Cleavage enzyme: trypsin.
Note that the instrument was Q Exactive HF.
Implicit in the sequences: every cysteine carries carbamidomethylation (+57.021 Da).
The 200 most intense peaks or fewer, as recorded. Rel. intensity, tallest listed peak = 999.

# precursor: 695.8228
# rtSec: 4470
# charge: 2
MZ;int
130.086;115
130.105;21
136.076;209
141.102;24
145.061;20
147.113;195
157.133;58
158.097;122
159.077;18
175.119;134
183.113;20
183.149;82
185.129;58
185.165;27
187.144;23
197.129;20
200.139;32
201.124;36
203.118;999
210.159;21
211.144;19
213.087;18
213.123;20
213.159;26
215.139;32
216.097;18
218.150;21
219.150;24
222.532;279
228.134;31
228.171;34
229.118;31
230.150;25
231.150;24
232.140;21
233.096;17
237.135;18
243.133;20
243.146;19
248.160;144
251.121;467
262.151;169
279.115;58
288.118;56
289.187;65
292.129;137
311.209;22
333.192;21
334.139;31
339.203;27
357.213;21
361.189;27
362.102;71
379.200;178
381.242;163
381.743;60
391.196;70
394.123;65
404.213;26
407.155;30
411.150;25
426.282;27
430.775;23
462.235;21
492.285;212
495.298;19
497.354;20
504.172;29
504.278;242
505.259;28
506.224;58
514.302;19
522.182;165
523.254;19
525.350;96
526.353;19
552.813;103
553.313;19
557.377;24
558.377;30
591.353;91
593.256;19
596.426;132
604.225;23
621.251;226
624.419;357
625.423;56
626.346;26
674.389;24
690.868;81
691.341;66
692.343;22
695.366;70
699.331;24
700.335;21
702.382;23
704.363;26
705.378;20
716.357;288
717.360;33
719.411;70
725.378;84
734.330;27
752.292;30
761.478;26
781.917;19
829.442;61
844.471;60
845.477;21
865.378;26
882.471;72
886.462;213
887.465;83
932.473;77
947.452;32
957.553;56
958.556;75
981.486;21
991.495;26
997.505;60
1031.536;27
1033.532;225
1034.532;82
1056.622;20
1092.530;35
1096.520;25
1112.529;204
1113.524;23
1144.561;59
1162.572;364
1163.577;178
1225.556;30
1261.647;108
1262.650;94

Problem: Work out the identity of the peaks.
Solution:
147.113: y1 +K
248.160: y2 +T
379.200: y3 +M
492.285: y4 +I
591.353: y5 +V
719.411: y6 +Q
882.471: y7 +Y
997.505: y8 +D
1112.529: y9 +D
279.115: b2 +FM
130.086: y1-NH3
230.150: y2-H2O
361.189: y3-H2O
702.382: y6-NH3
1225.556: y10-H2O
251.121: a2
362.102: MDD internal
391.196: YQV internal
394.123: DDY internal
407.155: DYQ internal
504.278: YQVI internal
506.224: DYQV internal
522.182: DDYQ internal
136.076: immonium Y
1113.524: y9 13C

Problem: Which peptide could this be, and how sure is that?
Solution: FMDDYQVIMTK (high)

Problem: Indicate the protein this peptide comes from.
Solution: Selenoprotein O (KK1_008240, A0A151U8D8), residues 393 to 403.

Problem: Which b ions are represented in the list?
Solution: b2.